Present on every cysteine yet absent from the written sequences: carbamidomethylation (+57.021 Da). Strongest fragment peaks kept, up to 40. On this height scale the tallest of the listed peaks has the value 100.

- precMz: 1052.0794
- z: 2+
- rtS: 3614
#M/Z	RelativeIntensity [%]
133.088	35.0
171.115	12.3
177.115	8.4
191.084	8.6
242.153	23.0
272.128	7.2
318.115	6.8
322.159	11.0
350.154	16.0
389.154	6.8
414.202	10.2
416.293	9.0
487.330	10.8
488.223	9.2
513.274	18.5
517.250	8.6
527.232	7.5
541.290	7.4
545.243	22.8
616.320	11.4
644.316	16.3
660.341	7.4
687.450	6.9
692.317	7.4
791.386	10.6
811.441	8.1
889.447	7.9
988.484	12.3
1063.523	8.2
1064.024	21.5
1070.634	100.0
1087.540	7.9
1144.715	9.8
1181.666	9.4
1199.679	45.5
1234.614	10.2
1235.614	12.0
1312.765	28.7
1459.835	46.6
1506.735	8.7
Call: VAAMDGVFIEPGSAASLAGVIK 0.99
Mods: none
Monoisotopic mass: 2102.1082 Da
Precursor error: +17.1 ppm
Intensity explained: 63%
Bond coverage: 11 of 21
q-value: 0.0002
Observed mass: 2102.144 Da
Stretches of unproven order: V1-A2, M4-D5, P11-A15, S16-L17, G19-K22
Identified fragments: 416.293 y4, 487.330 y5, 687.450 y7, 1070.634 y12, 1199.679 y13, 1312.765 y14, 1459.835 y15, 171.115 b2, 242.153 b3, 488.223 b5, 545.243 b6, 644.316 b7, 791.386 b8, 1181.666 y13-H2O, 527.232 b6-H2O, 517.250 a6, 616.320 a7, 272.128 int(DGV), 318.115 int(AMD), 389.154 int(AAMD)

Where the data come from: Sample conditions: material: bacterial cells; medium: meat simulation medium; time: exponential growth phase. Proteins were subjected to digestion with trypsin. The instrument in this experiment was Q Exactive HF-X; ions were fragmented by HCD.